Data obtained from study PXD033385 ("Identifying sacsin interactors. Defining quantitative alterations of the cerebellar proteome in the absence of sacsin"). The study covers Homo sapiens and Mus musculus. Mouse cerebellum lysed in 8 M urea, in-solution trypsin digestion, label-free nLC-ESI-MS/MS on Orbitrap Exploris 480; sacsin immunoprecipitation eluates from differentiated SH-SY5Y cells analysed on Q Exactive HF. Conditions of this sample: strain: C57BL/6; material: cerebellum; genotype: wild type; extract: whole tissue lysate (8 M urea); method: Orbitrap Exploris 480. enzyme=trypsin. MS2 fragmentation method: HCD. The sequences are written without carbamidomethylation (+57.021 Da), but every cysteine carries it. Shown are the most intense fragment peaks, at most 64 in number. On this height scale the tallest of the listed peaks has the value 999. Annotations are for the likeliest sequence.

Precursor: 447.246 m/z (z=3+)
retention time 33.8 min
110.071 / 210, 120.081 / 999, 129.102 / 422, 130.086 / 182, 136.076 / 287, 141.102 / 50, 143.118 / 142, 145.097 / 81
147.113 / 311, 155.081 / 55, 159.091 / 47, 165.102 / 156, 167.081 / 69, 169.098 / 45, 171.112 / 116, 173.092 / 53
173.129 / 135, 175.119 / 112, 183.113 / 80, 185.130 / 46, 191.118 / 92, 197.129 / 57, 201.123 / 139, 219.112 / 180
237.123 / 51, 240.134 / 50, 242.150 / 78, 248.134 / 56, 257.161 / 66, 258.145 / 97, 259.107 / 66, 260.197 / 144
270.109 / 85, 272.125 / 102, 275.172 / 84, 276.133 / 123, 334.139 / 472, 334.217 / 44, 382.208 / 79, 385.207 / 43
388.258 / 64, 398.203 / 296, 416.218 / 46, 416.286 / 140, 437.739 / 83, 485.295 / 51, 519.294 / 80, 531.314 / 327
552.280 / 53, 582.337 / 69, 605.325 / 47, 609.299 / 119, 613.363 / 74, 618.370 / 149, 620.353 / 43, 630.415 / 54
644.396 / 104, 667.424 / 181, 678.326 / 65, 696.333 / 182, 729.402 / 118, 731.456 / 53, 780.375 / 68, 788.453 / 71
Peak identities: 147.113 y1 | 260.197 y2 | 416.286 y4 | 531.314 y5 | 644.396 y6 | 788.453 y8 | 398.203 b4 | 248.134 b5^2+ | 552.280 b6 | 609.299 b7 | 696.333 b8 | 129.102 y1-18 | 130.086 y1-17 | 678.326 b8-18 | 240.134 internal-GSL-18 | 258.145 internal-GSL | 270.109 internal-PGD | 272.125 internal-DGV | 385.207 internal-LDGV
Peptide call: KPGDPGGSLDGVLK (confident, 99%)
Mods: none
Chemical formula: C58H98N16O20
Matched intensity: 35%
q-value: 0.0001
Source protein: Homeobox protein engrailed-2 (En2, P09066)
Neutral mass: 1338.716 Da